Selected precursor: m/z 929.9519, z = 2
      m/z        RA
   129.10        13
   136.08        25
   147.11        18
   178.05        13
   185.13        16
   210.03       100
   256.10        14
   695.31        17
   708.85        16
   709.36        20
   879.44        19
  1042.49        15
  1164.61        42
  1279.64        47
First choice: LAEEHDLAYWNAEAVK
How sure: 90%
Not ruled out: none close
Formula: C84H123N21O27
Calculated monoisotopic mass: 1857.8897 Da
Precursor mass error: -0.3 ppm
Matched intensity: 61%
Bonds covered: 7 of 15
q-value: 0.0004
Marked peaks:
147.11 y1
1164.61 y10
1279.64 y11
708.85 y12^2
185.13 b2
695.31 b6
879.44 b8
1042.49 b9
129.10 y1-18
136.08 imm(Y)

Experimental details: Protein digestion was performed with trypsin. Mass spectrometer used: Q Exactive.